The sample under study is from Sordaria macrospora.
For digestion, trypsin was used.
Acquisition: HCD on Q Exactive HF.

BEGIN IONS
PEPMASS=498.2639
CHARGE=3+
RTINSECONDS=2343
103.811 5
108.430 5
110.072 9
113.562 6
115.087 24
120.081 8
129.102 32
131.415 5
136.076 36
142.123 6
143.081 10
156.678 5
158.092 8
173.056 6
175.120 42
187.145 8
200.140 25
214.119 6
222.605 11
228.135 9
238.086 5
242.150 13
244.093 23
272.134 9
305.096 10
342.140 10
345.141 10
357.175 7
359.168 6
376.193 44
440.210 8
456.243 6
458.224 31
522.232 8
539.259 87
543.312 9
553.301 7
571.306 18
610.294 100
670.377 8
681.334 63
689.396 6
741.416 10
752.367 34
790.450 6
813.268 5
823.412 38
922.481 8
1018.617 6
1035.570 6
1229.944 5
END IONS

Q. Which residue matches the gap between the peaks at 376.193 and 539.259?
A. The distance between the peaks is 163.066, which fits the residue mass of tyrosine (Y), 163.063.

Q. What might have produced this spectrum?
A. ITDGALVAAAAYSNR
Estimated confidence: 0.99

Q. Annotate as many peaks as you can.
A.
- y1 +R, 175.120
- y3 +SN, 376.193
- y4 +Y, 539.259
- y5 +A, 610.294
- y6 +A, 681.334
- y7 +A, 752.367
- y8 +A, 823.412
- y9 +V, 922.481
- y10 +L, 1035.570
- b5, 458.224
- b6 +L, 571.306
- b7 +V, 670.377
- b8 +A, 741.416
- y1-NH3, 158.092
- y2-NH3, 272.134
- y3-NH3, 359.168
- y4-NH3, 522.232
- b5-H2O, 440.210
- b6-H2O, 553.301
- a2, 187.145
- a6, 543.312
- internal AA-CO, 115.087
- internal AA, 143.081
- internal DG, 173.056
- internal AAA, 214.119
- internal GAL, 242.150
- internal DGA, 244.093
- internal TDGA, 345.141
- internal DGAL, 357.175
- Imm-Y, 136.076

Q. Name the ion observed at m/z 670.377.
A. Ion: b7. m/z: 670.377. Corresponds to the first 7 residues (ITDGALV), charge 1+.

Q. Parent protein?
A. Clp ATPase C-terminal domain-containing protein (SMACR_05731, A0A8S8ZH05), residues 254 to 268.

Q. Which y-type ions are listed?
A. y1, y3, y4, y5, y6, y7, y8, y9 and y10.